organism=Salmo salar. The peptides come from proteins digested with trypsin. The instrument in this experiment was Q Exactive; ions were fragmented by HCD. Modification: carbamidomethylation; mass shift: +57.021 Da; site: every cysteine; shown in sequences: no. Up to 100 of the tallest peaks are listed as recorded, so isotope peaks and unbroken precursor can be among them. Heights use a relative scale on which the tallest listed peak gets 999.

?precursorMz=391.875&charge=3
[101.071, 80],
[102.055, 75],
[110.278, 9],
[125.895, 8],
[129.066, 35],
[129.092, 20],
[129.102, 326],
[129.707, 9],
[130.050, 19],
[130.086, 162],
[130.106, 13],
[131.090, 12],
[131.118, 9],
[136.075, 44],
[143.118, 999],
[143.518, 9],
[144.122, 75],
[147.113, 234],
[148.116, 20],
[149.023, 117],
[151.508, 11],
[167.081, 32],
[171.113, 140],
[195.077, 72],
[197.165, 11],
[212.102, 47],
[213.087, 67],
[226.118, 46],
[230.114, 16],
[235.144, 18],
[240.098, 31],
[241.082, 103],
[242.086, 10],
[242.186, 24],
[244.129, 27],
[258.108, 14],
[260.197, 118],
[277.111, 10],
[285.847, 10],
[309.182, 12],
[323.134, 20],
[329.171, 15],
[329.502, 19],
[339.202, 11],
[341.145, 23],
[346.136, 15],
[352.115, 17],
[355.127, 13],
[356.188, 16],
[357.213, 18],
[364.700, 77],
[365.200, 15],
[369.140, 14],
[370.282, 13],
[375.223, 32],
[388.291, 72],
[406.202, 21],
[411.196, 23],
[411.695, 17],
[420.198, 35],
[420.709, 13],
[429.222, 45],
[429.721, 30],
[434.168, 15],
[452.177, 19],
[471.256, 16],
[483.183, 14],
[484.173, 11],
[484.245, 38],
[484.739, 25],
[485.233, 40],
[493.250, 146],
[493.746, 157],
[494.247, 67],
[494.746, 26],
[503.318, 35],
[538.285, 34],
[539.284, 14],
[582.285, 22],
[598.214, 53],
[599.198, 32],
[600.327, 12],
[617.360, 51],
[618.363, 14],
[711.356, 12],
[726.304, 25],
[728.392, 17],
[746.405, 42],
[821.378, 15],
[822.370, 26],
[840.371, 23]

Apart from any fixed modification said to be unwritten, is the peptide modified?
Modifications to report: none.

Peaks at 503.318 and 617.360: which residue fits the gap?
The step is 114.042; asparagine (N) has residue mass 114.043 and matches it.

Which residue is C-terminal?
That is lysine (K).

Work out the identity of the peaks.
y1 +K (147.113) | y2 +L (260.197) | y3 +K (388.291) | y4 +D (503.318) | y5 +N (617.360) | y5++ (309.182) | y6 +E (746.405) | b2 +GL (171.113) | y1-H2O (129.102) | y1-NH3 (130.086) | y2-H2O (242.186) | y3-H2O (370.282) | y6-H2O (728.392) | y6-H2O++ (364.700) | y7-H2O++ (429.222) | y8-H2O++ (493.250) | y8-NH3++ (493.746) | a2 (143.118) | QE-CO internal (230.114) | QE-H2O internal (240.098) | DK internal (244.129) | QE internal (258.108) | DKL internal (357.213) | NDKL internal (471.256) | Q immonium (101.071) | E immonium (102.055) | y1-NH3 isotope (131.090) | a2 isotope (144.122) | y1 isotope (148.116) | y6-H2O++ isotope (365.200) | y7-H2O++ isotope (429.721) | y8-NH3++ isotope (494.247) | y8-NH3++ 2nd isotope (494.746) | y5 isotope (618.363)

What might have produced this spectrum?
GLQEENDKLK 0.99